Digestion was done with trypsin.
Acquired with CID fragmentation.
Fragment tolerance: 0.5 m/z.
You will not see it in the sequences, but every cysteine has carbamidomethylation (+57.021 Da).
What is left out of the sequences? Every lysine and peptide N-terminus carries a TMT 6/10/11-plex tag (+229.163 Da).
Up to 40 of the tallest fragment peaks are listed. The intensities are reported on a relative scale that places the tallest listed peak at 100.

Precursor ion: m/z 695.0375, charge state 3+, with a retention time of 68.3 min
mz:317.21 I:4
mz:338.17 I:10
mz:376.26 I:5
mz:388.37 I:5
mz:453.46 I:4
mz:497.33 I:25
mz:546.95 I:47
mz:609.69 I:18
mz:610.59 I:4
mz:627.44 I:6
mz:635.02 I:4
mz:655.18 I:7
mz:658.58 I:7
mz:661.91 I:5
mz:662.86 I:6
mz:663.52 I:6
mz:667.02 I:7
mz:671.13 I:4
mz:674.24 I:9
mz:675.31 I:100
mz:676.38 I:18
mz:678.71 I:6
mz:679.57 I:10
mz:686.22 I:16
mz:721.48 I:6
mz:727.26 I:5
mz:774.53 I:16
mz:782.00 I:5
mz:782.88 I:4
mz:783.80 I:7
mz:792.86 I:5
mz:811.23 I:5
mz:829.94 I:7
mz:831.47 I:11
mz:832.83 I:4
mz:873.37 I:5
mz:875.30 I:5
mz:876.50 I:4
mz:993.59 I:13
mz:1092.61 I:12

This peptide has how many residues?
Number of residues: 15.

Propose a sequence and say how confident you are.
ILDGM(+15.99)FAVCGVPDSK
How sure: 99%

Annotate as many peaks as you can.
675.31 (y4); 546.95 (b8++); 497.33 (b7++); 676.38 (y4 isotope); 774.53 (y5); 993.59 (b7); 1092.61 (b8); 831.47 (y6); 338.17 (y4++); 376.26 (y1)

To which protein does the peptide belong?
Histidine--tRNA ligase, cytoplasmic (Hars1, Q61035, Mus musculus), residues 216 to 230.

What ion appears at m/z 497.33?
m/z 497.33, ion b7++, the first 7 residues (ILDGMFA), charge 2+.